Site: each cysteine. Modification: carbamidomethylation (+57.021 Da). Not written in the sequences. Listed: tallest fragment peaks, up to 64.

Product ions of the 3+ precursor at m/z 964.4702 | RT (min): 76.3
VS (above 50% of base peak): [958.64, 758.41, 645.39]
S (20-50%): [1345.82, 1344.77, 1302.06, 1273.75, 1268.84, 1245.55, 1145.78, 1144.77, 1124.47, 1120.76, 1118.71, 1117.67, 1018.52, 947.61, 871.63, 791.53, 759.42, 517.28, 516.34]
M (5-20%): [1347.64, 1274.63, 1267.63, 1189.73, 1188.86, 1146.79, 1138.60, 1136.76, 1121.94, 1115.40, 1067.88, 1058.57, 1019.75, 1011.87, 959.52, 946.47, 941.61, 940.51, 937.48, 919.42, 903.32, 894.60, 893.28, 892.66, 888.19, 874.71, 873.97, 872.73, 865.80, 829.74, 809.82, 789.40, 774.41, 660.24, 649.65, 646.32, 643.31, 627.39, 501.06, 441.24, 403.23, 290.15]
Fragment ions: 290.15 y2+ | 403.23 y3+ | 516.34 y4+ | 627.39 y5-H2O+ | 645.39 y5+ | 646.32 y5+ M+1 | 758.41 y6+ | 759.42 y6+ M+1 | 774.41 b14++ | 809.82 b15++ | 871.63 y7+ | 872.73 y7+ M+1 | 874.71 b16++ | 888.19 y15++ or y22+++ | 919.42 b8+ | 937.48 y16++ | 958.64 y8+ | 959.52 y8+ M+1 | 1018.52 b9+ | 1058.57 b19-H2O++ | 1117.67 b10+ | 1118.71 b10+ M+1 | 1144.77 y9+ | 1145.78 y9+ M+1 | 1188.86 b21++ | 1273.75 y10+ | 1274.63 y10+ M+1 | 1344.77 y11+ | 1345.82 y11+ M+1 | 1347.64 b12+
Hits:
  ATGHFQNYVVN[+0.9840]DAEAEWSILELLDR	90%
Modifications: deamidation on N11
Monoisotopic mass: 2890.3774 Da
Precursor error: +3.9 ppm
Intensity explained: 61%
Backbone bonds with an ion: 14 of 24
Stretches of unproven order: A1-Y8, N11-D12, A13-E14, D24-R25

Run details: Sample origin: Cutibacterium granulosum DSM 20700. Digestion protease: trypsin. Instrument and fragmentation method: Orbitrap Fusion Lumos, CID. The fragment scans are low resolution (about ±0.5 m/z).